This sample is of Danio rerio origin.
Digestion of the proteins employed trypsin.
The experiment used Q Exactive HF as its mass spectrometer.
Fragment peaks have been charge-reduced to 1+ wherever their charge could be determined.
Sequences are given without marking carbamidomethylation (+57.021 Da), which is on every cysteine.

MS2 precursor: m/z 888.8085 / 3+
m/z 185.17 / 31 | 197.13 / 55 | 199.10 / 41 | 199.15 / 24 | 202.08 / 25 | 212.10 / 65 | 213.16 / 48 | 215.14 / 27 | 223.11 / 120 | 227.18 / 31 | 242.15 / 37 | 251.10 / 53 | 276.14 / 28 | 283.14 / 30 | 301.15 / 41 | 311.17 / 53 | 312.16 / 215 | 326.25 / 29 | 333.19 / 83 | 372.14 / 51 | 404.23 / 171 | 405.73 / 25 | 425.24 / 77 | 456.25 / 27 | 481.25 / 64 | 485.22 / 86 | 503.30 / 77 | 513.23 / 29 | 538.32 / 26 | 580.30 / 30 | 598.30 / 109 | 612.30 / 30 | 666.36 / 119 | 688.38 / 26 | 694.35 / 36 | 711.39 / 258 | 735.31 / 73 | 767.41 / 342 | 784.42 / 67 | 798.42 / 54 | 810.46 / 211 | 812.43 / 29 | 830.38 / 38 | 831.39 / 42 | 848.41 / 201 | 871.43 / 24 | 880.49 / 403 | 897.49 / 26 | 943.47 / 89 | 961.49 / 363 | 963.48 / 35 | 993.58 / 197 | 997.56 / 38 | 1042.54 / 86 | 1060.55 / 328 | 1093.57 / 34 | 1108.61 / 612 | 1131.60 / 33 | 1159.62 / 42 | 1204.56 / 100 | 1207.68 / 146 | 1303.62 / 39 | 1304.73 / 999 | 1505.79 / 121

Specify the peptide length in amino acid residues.
Number of residues: 23.

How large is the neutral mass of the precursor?
Applying (m/z − 1.00728) × 3 yields 2663.404 Da.

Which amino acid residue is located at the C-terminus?
Lysine, i.e. K.

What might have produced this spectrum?
YSPNCILLVVSNPVDILTYVAWK (confident)

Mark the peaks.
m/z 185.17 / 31 internal LV-CO | 197.13 / 55 internal PV | 199.10 / 41 n/a | 199.15 / 24 internal VV | 202.08 / 25 internal SN | 212.10 / 65 internal PN | 213.16 / 48 internal LV | 215.14 / 27 internal LT | 223.11 / 120 a2 | 227.18 / 31 internal IL | 242.15 / 37 n/a | 251.10 / 53 b2 | 276.14 / 28 n/a | 283.14 / 30 internal VSN-H2O | 301.15 / 41 internal VSN | 311.17 / 53 internal NPV | 312.16 / 215 internal PVD | 326.25 / 29 internal LLV | 333.19 / 83 y2 | 372.14 / 51 internal PNC | 404.23 / 171 y3 | 405.73 / 25 n/a | 425.24 / 77 internal PVDI | 456.25 / 27 n/a | 481.25 / 64 n/a | 485.22 / 86 internal PNCI | 503.30 / 77 y4 | 513.23 / 29 n/a | 538.32 / 26 internal PVDIL | 580.30 / 30 n/a | 598.30 / 109 internal PNCIL | 612.30 / 30 n/a | 666.36 / 119 y5 | 688.38 / 26 n/a | 694.35 / 36 n/a | 711.39 / 258 internal PNCILL | 735.31 / 73 b6 | 767.41 / 342 y6 | 784.42 / 67 n/a | 798.42 / 54 n/a | 810.46 / 211 n/a | 812.43 / 29 n/a | 830.38 / 38 b7-H2O | 831.39 / 42 n/a | 848.41 / 201 b7 | 871.43 / 24 n/a | 880.49 / 403 y7 | 897.49 / 26 n/a | 943.47 / 89 b8-H2O | 961.49 / 363 b8 | 963.48 / 35 n/a | 993.58 / 197 y8 | 997.56 / 38 n/a | 1042.54 / 86 b9-H2O | 1060.55 / 328 b9 | 1093.57 / 34 n/a | 1108.61 / 612 y9 | 1131.60 / 33 n/a | 1159.62 / 42 b10 | 1204.56 / 100 n/a | 1207.68 / 146 y10 | 1303.62 / 39 n/a | 1304.73 / 999 y11 | 1505.79 / 121 y13

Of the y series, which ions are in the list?
y2, y3, y4, y5, y6, y7, y8, y9, y10, y11 and y13.

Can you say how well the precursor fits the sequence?
The calculated m/z comes out at 888.8084, for an error of +0.1 ppm.

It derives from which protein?
L-lactate dehydrogenase A chain (ldha, Q9PVK5), residues 128 to 150.

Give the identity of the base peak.
Assignment for m/z 1304.73: y11, i.e. the last 11 residues (PVDILTYVAWK), charge 1+.